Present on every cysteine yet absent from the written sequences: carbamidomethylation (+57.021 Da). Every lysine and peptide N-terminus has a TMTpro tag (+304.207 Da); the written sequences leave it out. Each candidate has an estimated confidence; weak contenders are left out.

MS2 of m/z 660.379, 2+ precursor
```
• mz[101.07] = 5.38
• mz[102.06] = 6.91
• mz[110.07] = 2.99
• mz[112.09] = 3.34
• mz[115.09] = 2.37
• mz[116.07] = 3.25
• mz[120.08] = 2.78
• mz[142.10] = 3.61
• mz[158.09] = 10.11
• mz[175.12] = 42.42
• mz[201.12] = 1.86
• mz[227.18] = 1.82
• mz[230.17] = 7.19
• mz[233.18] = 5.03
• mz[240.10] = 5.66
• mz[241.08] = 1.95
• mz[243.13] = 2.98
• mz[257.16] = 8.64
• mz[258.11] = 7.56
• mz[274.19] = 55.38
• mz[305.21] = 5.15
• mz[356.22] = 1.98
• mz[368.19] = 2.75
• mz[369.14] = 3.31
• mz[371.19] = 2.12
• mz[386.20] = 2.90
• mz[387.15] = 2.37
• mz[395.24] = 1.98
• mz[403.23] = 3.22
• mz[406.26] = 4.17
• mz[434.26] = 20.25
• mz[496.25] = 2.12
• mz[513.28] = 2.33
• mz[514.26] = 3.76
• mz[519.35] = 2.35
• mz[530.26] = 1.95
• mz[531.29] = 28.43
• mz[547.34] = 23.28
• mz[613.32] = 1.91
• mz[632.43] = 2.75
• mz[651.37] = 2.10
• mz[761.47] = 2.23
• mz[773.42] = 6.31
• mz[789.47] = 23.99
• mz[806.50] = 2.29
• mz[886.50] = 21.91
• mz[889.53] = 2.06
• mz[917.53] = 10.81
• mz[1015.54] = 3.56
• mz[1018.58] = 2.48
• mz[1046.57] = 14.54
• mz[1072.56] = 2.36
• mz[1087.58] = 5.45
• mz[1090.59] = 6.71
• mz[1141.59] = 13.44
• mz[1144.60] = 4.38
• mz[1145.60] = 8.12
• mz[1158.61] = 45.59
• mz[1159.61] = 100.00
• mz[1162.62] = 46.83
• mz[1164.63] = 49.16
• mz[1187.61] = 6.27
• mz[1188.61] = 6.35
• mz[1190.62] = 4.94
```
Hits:
1. ELLEQEVR (high)
Mods: only the fixed ones | Formula: C51[13C]7H99N13[15N]2O19 | Calculated monoisotopic mass: 1318.7417 Da | Intensity explained: 50% | Cleavages seen: 6 of 7 | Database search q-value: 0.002 | Source protein: FYVE and coiled-coil domain-containing protein 1 (FYCO1, Q9BQS8) | Residues: 502-509 | Taxon: Homo sapiens | Residues the ladder does not order: L3-E4
Matched peaks:
101.07 immonium Q
102.06 immonium E
112.09 immonium R-17
158.09 y_1-17
175.12 y_1
227.18 int(LL)
240.10 int(EQ-18)
243.13 int(LE)
257.16 y_2-17
258.11 int(EQ)
274.19 y_2
305.21 tag ion
356.22 int(LLE)
369.14 int(EQE-18)
371.19 int(LEQ)
386.20 y_3-17
387.15 int(EQE)
403.23 y_3
406.26 a_1
434.26 b_1
513.28 y_4-18
514.26 y_4-17
519.35 a_2
531.29 y_4
547.34 b_2
632.43 a_3
651.37 prec-18^2+
761.47 a_4
773.42 y_6
789.47 b_4
886.50 y_7
889.53 a_5
917.53 b_5
1018.58 a_6
1046.57 b_6

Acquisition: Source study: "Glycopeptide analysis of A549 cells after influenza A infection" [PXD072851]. Experimental condition: organism: Homo sapiens; influenza A virus; strain: A549; material: cells; fraction: F13. The peptides result from digestion with trypsin. Peptides were fragmented with HCD.